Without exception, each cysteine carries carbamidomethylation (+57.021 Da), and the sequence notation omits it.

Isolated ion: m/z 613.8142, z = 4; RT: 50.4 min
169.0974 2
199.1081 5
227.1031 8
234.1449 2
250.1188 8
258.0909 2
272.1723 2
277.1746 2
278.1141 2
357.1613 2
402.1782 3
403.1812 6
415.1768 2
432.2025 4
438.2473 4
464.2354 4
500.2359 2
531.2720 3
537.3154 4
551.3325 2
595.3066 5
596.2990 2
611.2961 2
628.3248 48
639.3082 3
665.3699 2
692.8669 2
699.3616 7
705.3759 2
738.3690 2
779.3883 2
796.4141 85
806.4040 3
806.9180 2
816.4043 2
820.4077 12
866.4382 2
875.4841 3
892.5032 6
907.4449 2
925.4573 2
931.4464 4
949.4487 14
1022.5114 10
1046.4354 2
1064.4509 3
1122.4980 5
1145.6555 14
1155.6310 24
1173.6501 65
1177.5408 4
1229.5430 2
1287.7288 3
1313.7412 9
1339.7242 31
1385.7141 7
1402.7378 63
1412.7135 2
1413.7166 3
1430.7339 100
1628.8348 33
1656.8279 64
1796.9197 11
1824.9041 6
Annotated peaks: 272.1723 y2 +PR; 432.2025 y3 +C; 531.2720 y4 +V; 628.3248 y5 +P; 699.3616 y6 +A; 796.4141 y7 +P; 925.4573 y8 +E; 1022.5114 y9 +P; 639.3082 y17+++; 438.2473 b4; 537.3154 b5 +V; 665.3699 b6 +Q; 1173.6501 b11; 1430.7339 b13 +PC; 1656.8279 b15 +PE; 1824.9041 b17 +PA; 415.1768 y3-NH3; 611.2961 y5-NH3; 779.3883 y7-NH3; 907.4449 y8-H2O; 875.4841 b8-NH3; 1155.6310 b11-H2O; 1412.7135 b13-H2O; 1413.7166 b13-NH3; 820.4077 b15-NH3++; 1145.6555 a11; 1402.7378 a13; 1628.8348 a15; 1796.9197 a17; 169.0974 PA internal; 199.1081 PE-CO internal; 227.1031 PE internal; 258.0909 PC internal; 357.1613 PVC internal
Ranking:
#1 RPSPVQARPPSPCPEPAPVCPR (very strong)
Elemental formula: C105H170N34O30S2
Monoisotopic mass: 2451.2264 Da
Precursor mass error: +0.5 ppm
Intensity explained: 81%
Bond coverage: 12 of 21
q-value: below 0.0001
Observed mass: 2451.228 Da
Order taken from the database: R1-P4, A7-S11, P12-C13, P21-R22

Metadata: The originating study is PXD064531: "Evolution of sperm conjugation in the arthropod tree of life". Sample conditions: organism: Cuerna striata; material: spermatostyles (pooled from several males); extract: SDS-PAGE gel slice, in-gel tryptic digest; fraction: gel slice 3. The proteins underwent trypsin digestion. The experiment used Orbitrap Fusion Lumos as its mass spectrometer.